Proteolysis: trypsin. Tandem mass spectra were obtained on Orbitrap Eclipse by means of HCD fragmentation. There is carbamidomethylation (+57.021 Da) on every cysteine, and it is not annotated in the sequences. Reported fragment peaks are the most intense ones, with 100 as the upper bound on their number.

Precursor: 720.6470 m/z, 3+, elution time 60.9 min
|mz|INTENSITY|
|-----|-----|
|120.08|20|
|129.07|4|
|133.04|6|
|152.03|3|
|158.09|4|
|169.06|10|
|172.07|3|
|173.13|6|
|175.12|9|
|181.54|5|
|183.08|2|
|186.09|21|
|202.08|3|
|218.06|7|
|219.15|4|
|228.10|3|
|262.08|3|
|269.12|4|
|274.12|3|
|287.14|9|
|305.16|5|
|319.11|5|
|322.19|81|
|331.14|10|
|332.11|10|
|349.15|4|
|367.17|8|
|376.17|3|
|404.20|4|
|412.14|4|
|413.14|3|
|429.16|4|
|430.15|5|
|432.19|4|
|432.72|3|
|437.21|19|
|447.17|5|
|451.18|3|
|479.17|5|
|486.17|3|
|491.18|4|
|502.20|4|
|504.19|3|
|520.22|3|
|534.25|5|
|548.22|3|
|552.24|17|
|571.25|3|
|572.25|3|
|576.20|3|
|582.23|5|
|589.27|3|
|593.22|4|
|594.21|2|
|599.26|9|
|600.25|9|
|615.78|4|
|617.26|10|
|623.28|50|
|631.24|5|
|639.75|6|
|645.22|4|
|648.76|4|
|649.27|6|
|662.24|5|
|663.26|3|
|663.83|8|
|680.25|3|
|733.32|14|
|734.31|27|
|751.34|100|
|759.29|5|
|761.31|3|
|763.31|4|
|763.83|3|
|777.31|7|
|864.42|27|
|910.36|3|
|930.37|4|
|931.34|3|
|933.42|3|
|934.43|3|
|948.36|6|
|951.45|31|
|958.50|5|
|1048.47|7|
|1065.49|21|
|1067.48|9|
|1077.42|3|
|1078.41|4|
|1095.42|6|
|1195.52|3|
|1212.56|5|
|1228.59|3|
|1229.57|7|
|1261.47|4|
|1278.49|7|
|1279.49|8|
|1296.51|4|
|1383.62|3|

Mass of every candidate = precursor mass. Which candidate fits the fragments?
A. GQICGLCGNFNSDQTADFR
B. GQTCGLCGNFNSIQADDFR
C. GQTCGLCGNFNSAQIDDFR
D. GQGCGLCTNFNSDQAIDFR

Choose B, GQTCGLCGNFNSIQADDFR. Count of matched b and y ions: 4 for A, 22 for B, 19 for C and 12 for D.

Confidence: 99%
Fragment assignments: y6 = 751.34 | y2 = 322.19 | y5 = 623.28 | y8 = 951.45 | y7 = 864.42 | y6-NH3 = 734.31 | b2 = 186.09 | y9 = 1065.49 | imm. F = 120.08 | y3 = 437.21 | y4 = 552.24 | y6-H2O = 733.32 | b2-NH3 = 169.06 | int CGN = 332.11 | b6 = 617.26 | int CGL = 331.14 | y1 = 175.12 | b3 = 287.14 | b6-NH3 = 600.25 | b6-H2O = 599.26 | b12-NH3 = 1279.49 | y6-H2O 2+ = 367.17 | b7 = 777.31 | y9-NH3 = 1048.47 | b12-H2O = 1278.49 | int CG = 218.06 | b9 = 948.36 | imm. C(cam) = 133.04 | b10 = 1095.42 | y10 = 1212.56 | int CGNF = 479.17 | y2-NH3 = 305.16 | b4 = 447.17 | b7-H2O = 759.29 | a2 = 158.09 | b9-H2O = 930.37 | b12 = 1296.51 | b4-H2O = 429.16 | int TCGL = 432.19 | int FNS = 349.15 | b10-NH3 = 1078.41 | b3-H2O = 269.12 | b5 = 504.19 | y8-NH3 = 934.43 | y12 = 1383.62 | a6 = 589.27 | b9-NH3 = 931.34 | int NS = 202.08 | int GN = 172.07 | y13-NH3 2+ = 763.83 | b5-H2O = 486.17 | y7 2+ = 432.72 | y6 2+ = 376.17 | y10-NH3 = 1195.52 | b10-H2O = 1077.42